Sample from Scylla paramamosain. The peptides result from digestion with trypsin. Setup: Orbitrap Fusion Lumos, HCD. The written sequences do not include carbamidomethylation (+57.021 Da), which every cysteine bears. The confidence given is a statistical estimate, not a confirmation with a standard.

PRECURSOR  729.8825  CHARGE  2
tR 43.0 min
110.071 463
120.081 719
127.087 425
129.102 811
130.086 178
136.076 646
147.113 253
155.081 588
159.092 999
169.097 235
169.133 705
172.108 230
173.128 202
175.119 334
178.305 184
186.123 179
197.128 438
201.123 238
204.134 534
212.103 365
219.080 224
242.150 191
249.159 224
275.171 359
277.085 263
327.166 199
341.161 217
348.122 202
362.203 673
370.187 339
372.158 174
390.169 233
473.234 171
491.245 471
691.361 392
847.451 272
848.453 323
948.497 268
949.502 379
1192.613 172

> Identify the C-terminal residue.
It is lysine (K).

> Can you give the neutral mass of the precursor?
M = (m/z − 1.00728) × 2 = 1457.750 Da.

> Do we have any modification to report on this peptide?
No reportable modification.

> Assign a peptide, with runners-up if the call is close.
LGPGWTGVSIESAGK
ID confidence: 99%

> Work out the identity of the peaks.
129.102 → y1-H2O
130.086 → y1-NH3
147.113 → y1
159.092 → W immonium
186.123 → y2-H2O
204.134 → y2
212.103 → int(GPG)
275.171 → y3
341.161 → int(PGW)
362.203 → y4
473.234 → y5-H2O
491.245 → y5
691.361 → y7
847.451 → y9
948.497 → y10

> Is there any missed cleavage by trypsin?
None were missed.